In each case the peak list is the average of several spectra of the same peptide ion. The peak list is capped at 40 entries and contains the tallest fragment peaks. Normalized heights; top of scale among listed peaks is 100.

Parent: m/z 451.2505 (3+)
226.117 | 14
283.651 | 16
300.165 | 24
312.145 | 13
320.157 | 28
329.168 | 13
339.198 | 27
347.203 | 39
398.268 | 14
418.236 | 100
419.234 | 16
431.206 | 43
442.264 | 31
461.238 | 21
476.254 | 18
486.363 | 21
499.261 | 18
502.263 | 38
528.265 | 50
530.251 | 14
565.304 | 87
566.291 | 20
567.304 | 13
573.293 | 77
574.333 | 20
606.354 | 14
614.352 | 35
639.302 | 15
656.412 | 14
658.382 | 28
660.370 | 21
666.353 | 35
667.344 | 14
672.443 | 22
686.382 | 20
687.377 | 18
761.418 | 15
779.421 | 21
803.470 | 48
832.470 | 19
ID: PGALYALTFAATR (prob. 99%)
Modified residues: none
Monoisotopic mass: 1350.7296 Da
Assigned peaks: {"418.236": "y4", "565.304": "y5", "573.293": "b6", "347.203": "y3", "502.263": "b5", "666.353": "y6", "320.157": "int. TFA", "658.382": "a7", "339.198": "b4", "779.421": "y7", "686.382": "b7", "832.470": "y8-18", "687.377": "b7 iso1", "419.234": "y4 iso1", "761.418": "y7-18", "226.117": "b3"}

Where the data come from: The sample analysed here came from Zea mays. The spectra were recorded with CID fragmentation.